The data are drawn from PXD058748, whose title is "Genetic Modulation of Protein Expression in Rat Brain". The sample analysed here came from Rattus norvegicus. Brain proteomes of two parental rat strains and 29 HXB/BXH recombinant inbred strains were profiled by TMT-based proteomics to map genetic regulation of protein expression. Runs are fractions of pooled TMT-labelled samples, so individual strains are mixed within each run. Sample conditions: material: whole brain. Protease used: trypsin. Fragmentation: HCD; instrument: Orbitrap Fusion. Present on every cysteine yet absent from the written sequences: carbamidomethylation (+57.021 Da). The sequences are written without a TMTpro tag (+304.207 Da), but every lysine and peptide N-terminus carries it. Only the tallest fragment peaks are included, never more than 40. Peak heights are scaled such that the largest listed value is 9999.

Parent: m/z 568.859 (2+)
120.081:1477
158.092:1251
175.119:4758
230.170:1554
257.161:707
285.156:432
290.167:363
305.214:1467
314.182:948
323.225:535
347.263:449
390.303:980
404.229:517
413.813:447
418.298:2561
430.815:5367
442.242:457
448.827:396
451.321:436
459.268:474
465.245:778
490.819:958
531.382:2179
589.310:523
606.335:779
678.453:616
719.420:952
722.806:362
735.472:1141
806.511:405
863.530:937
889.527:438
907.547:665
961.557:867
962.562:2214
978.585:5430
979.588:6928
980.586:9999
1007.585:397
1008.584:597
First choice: LLFGAGVR
Assignment confidence: 99%
Alternatives: n/a
Chemical formula: C47[13C]7H90N12[15N]2O12 | Monoisotopic mass: 1135.7038 Da | Matched intensity: 37% | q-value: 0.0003 | Observed mass: 1135.703 Da
Fragment annotation:
120.081 Imm-F
158.092 y1-NH3
175.119 y1
257.161 y2-NH3
285.156 GAGV internal
305.214 whole tag
314.182 y3-NH3
390.303 a1
418.298 b1
442.242 y5-NH3
459.268 y5
531.382 b2
589.310 y6-NH3
606.335 y6
678.453 b3
719.420 y7
735.472 b4
806.511 b5
863.530 b6